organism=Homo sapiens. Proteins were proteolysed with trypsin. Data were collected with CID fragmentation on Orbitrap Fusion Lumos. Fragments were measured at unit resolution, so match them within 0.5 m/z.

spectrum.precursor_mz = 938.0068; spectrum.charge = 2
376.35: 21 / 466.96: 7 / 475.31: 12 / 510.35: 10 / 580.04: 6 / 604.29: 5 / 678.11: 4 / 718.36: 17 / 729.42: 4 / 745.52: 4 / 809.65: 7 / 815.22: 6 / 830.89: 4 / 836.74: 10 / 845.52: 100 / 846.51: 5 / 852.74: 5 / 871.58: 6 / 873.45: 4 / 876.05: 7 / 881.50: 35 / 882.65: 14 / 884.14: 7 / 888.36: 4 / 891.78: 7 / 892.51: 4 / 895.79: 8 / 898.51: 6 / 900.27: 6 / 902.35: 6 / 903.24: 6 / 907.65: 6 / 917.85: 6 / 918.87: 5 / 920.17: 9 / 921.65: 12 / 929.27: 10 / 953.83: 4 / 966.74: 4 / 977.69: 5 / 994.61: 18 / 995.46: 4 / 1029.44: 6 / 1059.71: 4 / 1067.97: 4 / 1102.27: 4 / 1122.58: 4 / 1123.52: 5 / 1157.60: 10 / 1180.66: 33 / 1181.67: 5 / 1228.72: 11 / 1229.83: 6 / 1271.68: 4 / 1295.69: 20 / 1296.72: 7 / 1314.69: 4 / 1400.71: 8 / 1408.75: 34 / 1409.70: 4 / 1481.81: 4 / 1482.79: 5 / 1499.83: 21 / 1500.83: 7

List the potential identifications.
GQPAIIDGELYNEVK[TMT6plex]
Posterior probability: 0.99

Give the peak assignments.
y1 at 376.35, y2 at 475.31, y3 at 604.29, y4 at 718.36, y6 at 994.61, y8 at 1180.66, y9 at 1295.69, y10 at 1408.75, y13 2+ at 845.52, b11 at 1157.60, b12 at 1271.68, b13 at 1400.71, b14 at 1499.83, y13-H2O 2+ at 836.74, b14-H2O at 1481.81, b14-NH3 at 1482.79, y5 or b9 at 881.50, prec-H2O 2+ at 929.27, y6 isotope at 995.46, y8 isotope at 1181.67, y9 isotope at 1296.72, y10 isotope at 1409.70, b14 isotope at 1500.83

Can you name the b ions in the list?
b11, b12, b13 and b14.